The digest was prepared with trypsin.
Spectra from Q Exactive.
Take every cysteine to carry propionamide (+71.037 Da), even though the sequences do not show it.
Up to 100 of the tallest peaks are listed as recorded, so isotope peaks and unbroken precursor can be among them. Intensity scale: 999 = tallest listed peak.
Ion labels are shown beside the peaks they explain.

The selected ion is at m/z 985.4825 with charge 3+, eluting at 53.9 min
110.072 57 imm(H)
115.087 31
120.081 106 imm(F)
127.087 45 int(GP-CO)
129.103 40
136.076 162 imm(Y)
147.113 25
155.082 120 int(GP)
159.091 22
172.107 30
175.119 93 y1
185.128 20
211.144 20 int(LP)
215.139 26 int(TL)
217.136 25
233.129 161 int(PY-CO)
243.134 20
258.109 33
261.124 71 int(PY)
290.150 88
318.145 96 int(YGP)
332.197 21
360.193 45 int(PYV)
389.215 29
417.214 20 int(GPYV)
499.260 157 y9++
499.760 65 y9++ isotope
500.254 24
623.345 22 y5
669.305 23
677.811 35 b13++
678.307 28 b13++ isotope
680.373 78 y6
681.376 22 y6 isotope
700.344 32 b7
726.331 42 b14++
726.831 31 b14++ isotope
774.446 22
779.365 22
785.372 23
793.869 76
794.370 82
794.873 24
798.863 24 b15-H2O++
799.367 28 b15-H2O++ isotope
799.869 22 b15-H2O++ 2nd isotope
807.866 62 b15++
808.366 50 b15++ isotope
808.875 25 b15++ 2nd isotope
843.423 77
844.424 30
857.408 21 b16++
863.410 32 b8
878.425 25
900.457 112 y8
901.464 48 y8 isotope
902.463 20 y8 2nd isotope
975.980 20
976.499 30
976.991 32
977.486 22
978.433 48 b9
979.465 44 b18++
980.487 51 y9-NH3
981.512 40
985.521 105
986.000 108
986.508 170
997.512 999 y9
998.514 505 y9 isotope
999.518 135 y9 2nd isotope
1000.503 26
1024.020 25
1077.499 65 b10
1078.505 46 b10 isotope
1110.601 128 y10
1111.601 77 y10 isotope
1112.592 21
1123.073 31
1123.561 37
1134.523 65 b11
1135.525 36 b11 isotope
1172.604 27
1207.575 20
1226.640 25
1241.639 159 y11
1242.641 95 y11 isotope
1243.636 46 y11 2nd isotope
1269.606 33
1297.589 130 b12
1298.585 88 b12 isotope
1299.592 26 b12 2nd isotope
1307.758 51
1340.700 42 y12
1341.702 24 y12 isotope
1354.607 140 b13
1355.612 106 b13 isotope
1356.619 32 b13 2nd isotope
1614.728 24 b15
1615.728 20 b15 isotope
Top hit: FGSTLGHYDVGYGPYVMLPGYGSFTLR
Reliability: 0.99
Close rivals: -
Molecular formula: C139H196N32O38S | Calculated mass: 2953.4109 Da | Error: +5.0 ppm | Matched intensity: 76% | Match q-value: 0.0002 | Precursor neutral mass: 2953.426 Da | Order taken from the database: F1-H7, G20-Y21, S23-L26